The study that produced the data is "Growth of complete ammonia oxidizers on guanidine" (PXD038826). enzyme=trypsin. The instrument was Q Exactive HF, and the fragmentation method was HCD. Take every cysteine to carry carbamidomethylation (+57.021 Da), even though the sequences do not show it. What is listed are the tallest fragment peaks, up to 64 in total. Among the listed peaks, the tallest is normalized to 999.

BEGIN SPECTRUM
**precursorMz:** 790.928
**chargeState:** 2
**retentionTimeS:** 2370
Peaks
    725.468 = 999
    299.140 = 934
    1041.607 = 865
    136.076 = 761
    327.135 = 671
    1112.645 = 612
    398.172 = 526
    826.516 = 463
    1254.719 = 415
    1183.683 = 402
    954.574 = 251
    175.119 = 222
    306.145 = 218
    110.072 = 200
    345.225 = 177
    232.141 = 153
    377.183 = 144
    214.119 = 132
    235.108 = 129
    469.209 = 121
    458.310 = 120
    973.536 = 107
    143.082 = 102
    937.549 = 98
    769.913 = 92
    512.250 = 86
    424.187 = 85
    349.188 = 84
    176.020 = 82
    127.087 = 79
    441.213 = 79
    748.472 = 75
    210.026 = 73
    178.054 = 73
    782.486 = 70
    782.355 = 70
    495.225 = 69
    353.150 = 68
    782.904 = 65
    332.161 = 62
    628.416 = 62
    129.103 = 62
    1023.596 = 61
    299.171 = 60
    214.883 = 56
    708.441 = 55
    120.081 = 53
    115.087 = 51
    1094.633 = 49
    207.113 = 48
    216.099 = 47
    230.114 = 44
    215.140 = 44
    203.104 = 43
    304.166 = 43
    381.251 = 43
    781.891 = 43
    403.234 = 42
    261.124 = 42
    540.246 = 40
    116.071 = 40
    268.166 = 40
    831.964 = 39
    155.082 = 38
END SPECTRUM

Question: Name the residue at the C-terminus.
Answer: Arginine, written R.

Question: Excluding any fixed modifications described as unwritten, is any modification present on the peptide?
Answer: No, none.

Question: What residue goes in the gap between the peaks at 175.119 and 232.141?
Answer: Difference 57.022, in line with glycine (G) (residue mass 57.021).

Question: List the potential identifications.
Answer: {"YYAAASQTPGLILGR": "high"}

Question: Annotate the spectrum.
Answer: y7 = 725.47, a2 = 299.14, y10 = 1041.61, immonium Y = 136.08, b2 = 327.14, y11 = 1112.65, b3 = 398.17, y8 = 826.52, y13 = 1254.72, y12 = 1183.68, y9 = 954.57, y1 = 175.12, int. YAA = 306.15, y3 = 345.23, y2 = 232.14, int. YAAA = 377.18, int. AAA = 214.12, int. YA = 235.11, b4 = 469.21, y4 = 458.31, int. AA = 143.08, y9-NH3 = 937.55, a5 = 512.25, int. PG-CO = 127.09, a4 = 441.21, y6 = 628.42, y10-H2O = 1023.60, y7-NH3 = 708.44, int. AA-CO = 115.09, y11-H2O = 1094.63, int. YA-CO = 207.11, int. SQ = 216.10, int. QT = 230.11, int. PGLI = 381.25, b5 = 540.25, int. PGL = 268.17, int. PG = 155.08

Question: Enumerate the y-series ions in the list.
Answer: y1, y2, y3, y4, y6, y7, y8, y9, y10, y11, y12 and y13.

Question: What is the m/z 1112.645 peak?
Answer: The m/z 1112.645 peak is y11, meaning the last 11 residues (ASQTPGLILGR), charge 1+.

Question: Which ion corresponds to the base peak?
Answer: m/z: 725.468 | Ion: y7 | Description: the last 7 residues (PGLILGR), charge 1+

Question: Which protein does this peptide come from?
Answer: CRISPR-associated protein, Csd1 family (NITINOP_2580, A0A0S4KVZ8), residues 495 to 509.